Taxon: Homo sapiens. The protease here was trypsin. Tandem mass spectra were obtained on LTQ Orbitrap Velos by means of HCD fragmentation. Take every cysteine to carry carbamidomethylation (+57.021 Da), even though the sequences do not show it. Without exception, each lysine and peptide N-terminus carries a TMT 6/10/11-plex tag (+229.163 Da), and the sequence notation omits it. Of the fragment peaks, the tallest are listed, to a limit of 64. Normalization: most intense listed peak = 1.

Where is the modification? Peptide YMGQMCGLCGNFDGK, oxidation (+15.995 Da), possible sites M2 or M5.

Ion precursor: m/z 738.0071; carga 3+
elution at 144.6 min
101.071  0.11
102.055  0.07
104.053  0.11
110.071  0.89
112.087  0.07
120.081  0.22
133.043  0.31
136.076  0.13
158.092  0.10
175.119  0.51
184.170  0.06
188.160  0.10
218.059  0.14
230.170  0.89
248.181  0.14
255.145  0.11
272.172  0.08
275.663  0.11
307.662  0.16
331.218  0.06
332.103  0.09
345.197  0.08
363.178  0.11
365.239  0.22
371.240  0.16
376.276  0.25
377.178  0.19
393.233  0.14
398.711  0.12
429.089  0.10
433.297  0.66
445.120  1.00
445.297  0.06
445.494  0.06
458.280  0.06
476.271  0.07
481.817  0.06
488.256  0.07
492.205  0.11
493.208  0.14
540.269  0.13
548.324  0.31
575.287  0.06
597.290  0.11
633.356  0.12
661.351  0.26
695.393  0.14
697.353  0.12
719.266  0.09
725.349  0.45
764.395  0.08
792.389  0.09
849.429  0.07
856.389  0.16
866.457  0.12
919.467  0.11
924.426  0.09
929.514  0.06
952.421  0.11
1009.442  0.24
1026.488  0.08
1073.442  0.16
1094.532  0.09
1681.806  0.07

There is a fit between b2 at 540.269, b3 at 597.290 and b4 at 725.349 and M2, and none between b2 at 540.269, b3 at 597.290 and b4 at 725.349 and M5. YM(+15.99)GQMCGLCGNFDGK, with M2 as the site.

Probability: 0.99
Labelled peaks: imm. Q 101.071, imm. M 104.053, imm. F 120.081, imm. C(cam) 133.043, imm. Y 136.076, tag ion 230.170, internal CGN 332.103, a1 365.239, y1 376.276, b1 393.233, y2 433.297, b2-CH4SO 476.271, b2 540.269, y3 548.324, b3 597.290, b4-CH4SO 661.351, y4 695.393, a4 697.353, b4 725.349, b5-CH4SO 792.389, y6-NH3 849.429, b5 856.389, y6 866.457, b6-CH4SO 952.421, b7-CH4SO 1009.442, y7 1026.488, b7 1073.442